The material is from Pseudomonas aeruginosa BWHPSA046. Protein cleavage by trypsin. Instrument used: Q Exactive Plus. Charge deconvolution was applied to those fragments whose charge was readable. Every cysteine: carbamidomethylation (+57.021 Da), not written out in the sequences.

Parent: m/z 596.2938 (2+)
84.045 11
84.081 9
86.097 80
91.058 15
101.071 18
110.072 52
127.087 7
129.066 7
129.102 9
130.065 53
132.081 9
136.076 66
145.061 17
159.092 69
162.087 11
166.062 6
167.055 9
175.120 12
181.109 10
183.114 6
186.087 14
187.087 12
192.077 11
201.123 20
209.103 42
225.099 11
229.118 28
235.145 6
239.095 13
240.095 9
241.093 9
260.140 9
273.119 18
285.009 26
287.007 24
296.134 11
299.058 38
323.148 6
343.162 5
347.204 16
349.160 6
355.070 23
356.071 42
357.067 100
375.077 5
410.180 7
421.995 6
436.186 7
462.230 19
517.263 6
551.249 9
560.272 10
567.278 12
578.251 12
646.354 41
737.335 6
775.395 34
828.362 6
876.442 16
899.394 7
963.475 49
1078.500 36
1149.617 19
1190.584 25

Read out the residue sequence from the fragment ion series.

Precursor (2+) at m/z 596.2938: neutral mass 1190.573 Da.

For the y series, read from the C-terminus and start from water plus a proton (19.018):
y1 175.120: +156.102 = R
y3 347.204: +172.084 = a gap (could be A + T, in either order)
y4 462.230: +115.026 = D
y6 646.354: +184.124 = a gap (could be A + L/I, in either order)
y7 775.395: +129.041 = E
y8 876.442: +101.047 = T
y9 963.475: +87.033 = S
y10 1078.500: +115.025 = D
Delta (MH+ - last y): 113.08 = L/I

From these steps alone: LDSTE[184.124]D[172.084]R. L is written for L/I.

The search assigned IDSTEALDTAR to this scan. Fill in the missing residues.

Gap 184.124 -> AL (184.121)
Gap 172.084 -> TA (172.085)
The whole peptide comes to 1190.578 Da, against 1190.573 measured.

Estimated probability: 99%
Peak assignments: 84.045 E-18 immonium | 86.097 L/I immonium | 175.120 y1 | 201.123 a2 | 229.118 b2 | 347.204 y3 | 462.230 y4 | 646.354 y6 | 775.395 y7 | 876.442 y8 | 963.475 y9 | 1078.500 y10